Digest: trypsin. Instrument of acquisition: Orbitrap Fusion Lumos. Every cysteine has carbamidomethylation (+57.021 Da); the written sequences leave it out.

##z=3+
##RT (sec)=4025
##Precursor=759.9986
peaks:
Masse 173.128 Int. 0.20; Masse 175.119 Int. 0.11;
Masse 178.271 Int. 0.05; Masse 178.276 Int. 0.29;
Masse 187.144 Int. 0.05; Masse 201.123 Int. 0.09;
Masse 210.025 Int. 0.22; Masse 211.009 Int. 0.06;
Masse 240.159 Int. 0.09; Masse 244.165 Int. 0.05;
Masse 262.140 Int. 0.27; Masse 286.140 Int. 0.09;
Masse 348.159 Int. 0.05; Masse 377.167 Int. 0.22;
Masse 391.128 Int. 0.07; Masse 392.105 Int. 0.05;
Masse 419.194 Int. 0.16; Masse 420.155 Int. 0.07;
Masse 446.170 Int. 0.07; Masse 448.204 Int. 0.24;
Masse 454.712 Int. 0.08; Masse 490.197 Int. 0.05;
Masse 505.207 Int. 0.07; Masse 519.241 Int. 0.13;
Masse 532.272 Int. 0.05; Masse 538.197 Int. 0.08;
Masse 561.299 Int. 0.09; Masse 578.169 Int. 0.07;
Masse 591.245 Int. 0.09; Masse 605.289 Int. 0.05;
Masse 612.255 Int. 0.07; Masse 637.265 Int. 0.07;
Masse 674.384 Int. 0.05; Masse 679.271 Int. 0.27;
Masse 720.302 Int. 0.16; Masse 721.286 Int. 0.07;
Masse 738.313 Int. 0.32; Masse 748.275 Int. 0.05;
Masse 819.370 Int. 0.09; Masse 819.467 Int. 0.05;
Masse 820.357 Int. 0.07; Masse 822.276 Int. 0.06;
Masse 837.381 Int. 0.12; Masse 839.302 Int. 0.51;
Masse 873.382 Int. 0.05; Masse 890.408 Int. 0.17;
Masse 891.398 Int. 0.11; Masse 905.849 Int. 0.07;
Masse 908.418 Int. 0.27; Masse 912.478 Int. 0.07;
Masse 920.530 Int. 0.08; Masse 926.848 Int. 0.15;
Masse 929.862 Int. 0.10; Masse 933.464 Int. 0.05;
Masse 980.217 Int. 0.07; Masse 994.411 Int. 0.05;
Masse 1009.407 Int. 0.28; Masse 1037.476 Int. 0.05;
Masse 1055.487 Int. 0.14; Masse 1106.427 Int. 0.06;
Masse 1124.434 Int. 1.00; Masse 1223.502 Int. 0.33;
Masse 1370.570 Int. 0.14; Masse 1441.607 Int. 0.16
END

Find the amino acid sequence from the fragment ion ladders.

With a charge of 3+, the precursor at m/z 759.9986 amounts to 2276.974 Da as a neutral molecule.

In the y series, reading runs from the C-terminus and begins at water plus a proton (19.018):
y2 262.140: +243.122 = a gap consistent with D + K, or R + S
y3 377.167: +115.027 = D
y4 448.204: +71.037 = A
y5 519.241: +71.037 = A
y6 679.271: +160.030 = C(+57.02)
y7 839.302: +160.031 = C(+57.02)
y? 1009.407: +170.105 = a gap consistent with A + V, or G + L/I
y? 1124.434: +115.027 = D
y? 1223.502: +99.068 = V
y? 1370.570: +147.068 = F
y? 1441.607: +71.037 = A
What remains between the final y ion and the whole peptide (MH+)? 836.37 = a gap that this step does not resolve

From a start of one proton (1.007), the b ions read from the N-terminal end:
b2 201.123: +200.116 = a gap consistent with L/I + S, or T + V
b3 348.159: +147.036 = M(+15.99)
b5 591.245: +243.086 = a gap consistent with D + Q, or E + N, or G + W
b6 738.313: +147.068 = F
b7 837.381: +99.068 = V
b8 908.418: +71.037 = A
b9 1055.487: +147.069 = F

Combined: [gap 200.116]M(ox)[gap 243.086]FVAFVD[gap 170.105]CCAAD[gap 243.122]. These steps give only the mass of each gap.

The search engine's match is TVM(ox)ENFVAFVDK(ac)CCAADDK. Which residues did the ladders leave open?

200.116 = TV (calculated 200.116)
243.086 = EN (calculated 243.086)
170.105 = K(ac) (calculated 170.106)
243.122 = DK (calculated 243.122)
Peptide mass: 2276.975 Da (calculated).

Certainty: fairly high, 90%
Assignments:
1124.434  y9
839.302  y7
1223.502  y10
738.313  b6
1009.407  y8
679.271  y6
908.418  b8
262.140  y2
448.204  y4
377.167  y3
173.128  a2
890.408  b8-H2O
720.302  b6-H2O
1441.607  y12
1055.487  b9
1370.570  y11
519.241  y5
837.381  b7
891.398  b8-NH3
201.123  b2
819.370  b7-H2O
591.245  b5
286.140  internal DK(ac)
538.197  internal M(ox)ENF
420.155  y7++
446.170  internal DK(ac)C
391.128  internal M(ox)EN
505.207  y8++
820.357  b7-NH3
612.255  y10++
721.286  b6-NH3
1106.427  y9-H2O
822.276  y7-NH3
392.105  internal CCA
348.159  b3
1037.476  b9-H2O
490.197  internal VM(ox)EN